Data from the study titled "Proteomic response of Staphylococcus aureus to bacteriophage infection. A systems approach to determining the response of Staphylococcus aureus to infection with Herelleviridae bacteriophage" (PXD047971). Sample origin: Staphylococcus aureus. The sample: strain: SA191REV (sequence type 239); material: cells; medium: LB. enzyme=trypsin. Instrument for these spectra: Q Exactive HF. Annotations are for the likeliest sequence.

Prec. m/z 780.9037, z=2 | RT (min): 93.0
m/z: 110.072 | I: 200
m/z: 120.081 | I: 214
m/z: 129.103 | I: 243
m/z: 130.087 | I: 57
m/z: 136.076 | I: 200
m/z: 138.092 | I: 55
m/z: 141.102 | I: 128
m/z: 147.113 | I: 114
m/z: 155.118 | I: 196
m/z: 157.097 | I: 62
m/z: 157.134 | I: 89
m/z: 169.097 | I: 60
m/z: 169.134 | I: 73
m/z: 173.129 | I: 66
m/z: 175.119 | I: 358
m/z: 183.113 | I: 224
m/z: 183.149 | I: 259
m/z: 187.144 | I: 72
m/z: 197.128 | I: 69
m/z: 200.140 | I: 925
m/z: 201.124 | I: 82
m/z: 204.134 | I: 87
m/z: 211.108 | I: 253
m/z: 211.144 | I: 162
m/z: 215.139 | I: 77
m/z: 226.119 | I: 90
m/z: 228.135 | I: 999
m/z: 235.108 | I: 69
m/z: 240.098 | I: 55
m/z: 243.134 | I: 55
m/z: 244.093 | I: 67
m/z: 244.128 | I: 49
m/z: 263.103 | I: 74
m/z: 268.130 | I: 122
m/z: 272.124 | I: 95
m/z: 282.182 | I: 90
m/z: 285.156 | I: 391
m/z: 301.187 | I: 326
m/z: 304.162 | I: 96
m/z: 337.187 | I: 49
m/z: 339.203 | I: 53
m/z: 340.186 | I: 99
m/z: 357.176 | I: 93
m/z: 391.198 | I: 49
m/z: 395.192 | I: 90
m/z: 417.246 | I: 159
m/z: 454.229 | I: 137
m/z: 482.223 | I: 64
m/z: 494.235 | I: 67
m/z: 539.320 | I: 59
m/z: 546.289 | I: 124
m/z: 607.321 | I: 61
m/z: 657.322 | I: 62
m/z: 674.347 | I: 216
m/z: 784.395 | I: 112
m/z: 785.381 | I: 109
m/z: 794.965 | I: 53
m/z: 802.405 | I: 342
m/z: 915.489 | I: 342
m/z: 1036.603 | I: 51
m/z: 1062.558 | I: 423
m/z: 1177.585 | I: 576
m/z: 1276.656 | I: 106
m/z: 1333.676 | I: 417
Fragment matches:
y1: 175.119
y2: 304.162
y3: 417.246
y4: 546.289
y5: 674.347
y6: 802.405
y7: 915.489
y8: 1062.558
y9: 1177.585
y10: 1276.656
y11: 1333.676
b2: 228.135
b3: 285.156
y5-NH3: 657.322
y6-H2O: 784.395
y6-NH3: 785.381
b2-NH3: 211.108
b3-NH3: 268.130
b5-NH3: 482.223
a2: 200.140
int(GV-CO): 129.103
int(GV): 157.097
int(EI-CO): 215.139
int(DF-CO): 235.108
int(EI): 243.134
int(DF): 263.103
int(GVD): 272.124
immonium F: 120.081
Best candidate: NLGVDFLQQEIER 0.99
PTMs: none
Calculated mass: 1559.7944 Da
From protein: Probable endonuclease 4 (nfo, P63537)
Taxon: Staphylococcus aureus
Peptide ends: one end was not made by the enzyme